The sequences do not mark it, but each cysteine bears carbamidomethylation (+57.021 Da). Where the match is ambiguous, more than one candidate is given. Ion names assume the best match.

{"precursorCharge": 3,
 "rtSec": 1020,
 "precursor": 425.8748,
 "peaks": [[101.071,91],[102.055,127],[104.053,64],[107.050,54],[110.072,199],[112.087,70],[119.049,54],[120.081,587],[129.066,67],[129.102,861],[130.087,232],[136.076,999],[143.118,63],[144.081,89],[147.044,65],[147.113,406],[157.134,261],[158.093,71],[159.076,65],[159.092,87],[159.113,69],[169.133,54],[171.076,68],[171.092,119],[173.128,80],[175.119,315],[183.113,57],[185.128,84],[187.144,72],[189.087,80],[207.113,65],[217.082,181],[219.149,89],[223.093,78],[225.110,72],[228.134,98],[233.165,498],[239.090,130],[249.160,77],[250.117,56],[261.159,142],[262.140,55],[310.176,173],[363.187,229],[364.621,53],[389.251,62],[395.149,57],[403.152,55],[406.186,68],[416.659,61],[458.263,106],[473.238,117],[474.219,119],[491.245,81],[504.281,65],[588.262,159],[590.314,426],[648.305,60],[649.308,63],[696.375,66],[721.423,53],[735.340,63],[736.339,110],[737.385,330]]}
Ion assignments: 147.11: y1 | 310.18: y2 | 473.24: y3 | 588.26: y4 | 458.26: b4 | 129.10: y1-H2O | 130.09: y1-NH3 | 102.06: immonium E | 136.08: immonium Y
Rank 1: KITDETDYYK [99%]
Precursor mass error: -0.4 ppm; Intensity explained: 33%; Precursor neutral mass: 1274.603 Da; Residues whose order the peaks leave open: K1-D4, E5-T6

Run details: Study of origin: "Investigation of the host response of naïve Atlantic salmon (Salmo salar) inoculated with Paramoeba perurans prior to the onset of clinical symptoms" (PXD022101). Material from Salmo salar was analysed. Naive Atlantic salmon were challenged with the amoeba Paramoeba perurans, the cause of amoebic gill disease, and gill and serum were sampled from unchallenged controls and at 2, 3, 4, 7, 9, 11 and 14 days post-inoculation (four fish per timepoint). Label-free proteomics compared each timepoint with naive controls to characterise the early host immune response. This deposit holds serum runs only. Sample details: material: blood serum. Enzymatic digestion was performed using trypsin. The instrument in this experiment was Q Exactive; ions were fragmented by HCD.